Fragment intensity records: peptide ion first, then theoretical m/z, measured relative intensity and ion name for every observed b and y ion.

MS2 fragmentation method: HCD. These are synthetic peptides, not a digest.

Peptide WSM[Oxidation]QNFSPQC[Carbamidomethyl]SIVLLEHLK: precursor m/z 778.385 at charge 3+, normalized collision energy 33
147.1128 18 [y1], 260.1969 16 [y2], 274.1186 6 [b2], 397.2558 43 [y3], 421.1540 9 [b3], 426.2711 5 [y7 2+]
526.2984 30 [y4], 549.2126 10 [b4], 639.3824 42 [y5], 663.2555 16 [b5], 752.4665 77 [y6], 810.3239 16 [b6]
851.5349 100 [y7], 897.3560 26 [b7], 964.6190 31 [y8], 1051.6510 40 [y9], 1122.4673 4 [b9]

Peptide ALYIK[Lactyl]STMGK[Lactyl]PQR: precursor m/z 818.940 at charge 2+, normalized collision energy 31
175.1190 27 [y1], 185.1284 29 [b2], 348.1918 60 [b3], 400.2303 73 [y3], 425.2395 2 [b7 2+], 461.2758 8 [b4]
588.8057 3 [y9 2+], 600.3464 10 [y4], 619.3285 3 [b10 2+], 645.3477 1 [y10 2+], 657.3679 39 [y5], 661.3920 9 [b5]
748.4240 1 [b6], 783.4214 1 [y12 2+], 788.4083 21 [y6], 889.4560 27 [y7], 976.4880 100 [y8], 1037.5336 2 [b9]
1176.6041 63 [y9], 1289.6882 19 [y10], 1452.7515 5 [y11]

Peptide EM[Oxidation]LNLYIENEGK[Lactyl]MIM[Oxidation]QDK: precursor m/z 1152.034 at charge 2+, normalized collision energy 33
147.1128 58 [y1], 277.0853 100 [b2], 537.2337 87 [y4], 617.2963 45 [b5], 781.3583 51 [y6], 1038.4958 61 [y8]
1281.5813 42 [y10], 1410.6239 65 [y11]